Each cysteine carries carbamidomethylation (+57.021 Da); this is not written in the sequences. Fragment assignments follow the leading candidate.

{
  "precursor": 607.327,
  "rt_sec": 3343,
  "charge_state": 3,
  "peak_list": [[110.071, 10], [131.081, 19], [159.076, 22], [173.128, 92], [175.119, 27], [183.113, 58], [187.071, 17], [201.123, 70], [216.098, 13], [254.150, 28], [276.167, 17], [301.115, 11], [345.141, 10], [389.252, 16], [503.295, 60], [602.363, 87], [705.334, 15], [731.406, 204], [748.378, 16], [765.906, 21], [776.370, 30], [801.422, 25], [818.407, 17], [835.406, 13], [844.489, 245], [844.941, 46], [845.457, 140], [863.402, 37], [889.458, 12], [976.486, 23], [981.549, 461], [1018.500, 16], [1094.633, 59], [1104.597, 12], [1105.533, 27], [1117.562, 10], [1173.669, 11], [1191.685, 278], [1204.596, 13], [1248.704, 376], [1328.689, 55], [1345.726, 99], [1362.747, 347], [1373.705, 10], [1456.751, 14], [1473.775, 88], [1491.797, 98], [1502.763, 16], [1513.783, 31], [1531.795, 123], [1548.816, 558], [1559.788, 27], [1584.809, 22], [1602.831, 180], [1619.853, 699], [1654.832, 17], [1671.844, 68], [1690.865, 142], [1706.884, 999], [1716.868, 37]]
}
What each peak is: 110.07 Imm-H; 131.08 internal-SA-CO; 159.08 internal-SA; 173.13 a2; 175.12 y1; 183.11 b2-H2O; 187.07 internal-GE; 201.12 b2; 216.10 internal-SAG; 254.15 b3-H2O; 276.17 y2; 301.12 internal-GEN; 345.14 internal-SAGE; 389.25 y3; 503.30 y4; 602.36 y5; 731.41 y6; 765.91 y14-H2O 2+; 801.42 y15-H2O 2+; 844.49 y7; 844.94 y16-H2O 2+; 976.49 b10; 981.55 y8; 1094.63 y9; 1173.67 y10-H2O; 1191.69 y10; 1248.70 y11; 1345.73 y12-NH3; 1362.75 y12; 1473.78 y13-H2O; 1491.80 y13; 1531.80 y14-NH3; 1548.82 y14; 1602.83 y15-NH3; 1619.85 y15; 1706.88 y16
Interpretation: ISAGENGPLHLEVNLTR
Probability: 99%
Molecular formula: C78H130N24O26
Calculated monoisotopic mass: 1818.9588 Da
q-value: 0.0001
Residues the ladder does not order: none

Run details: Sampled organism(s): Staphylococcus aureus. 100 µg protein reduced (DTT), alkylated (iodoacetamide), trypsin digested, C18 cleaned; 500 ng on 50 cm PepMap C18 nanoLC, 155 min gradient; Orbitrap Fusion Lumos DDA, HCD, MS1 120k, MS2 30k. Digest: trypsin. Measured on Orbitrap Fusion Lumos.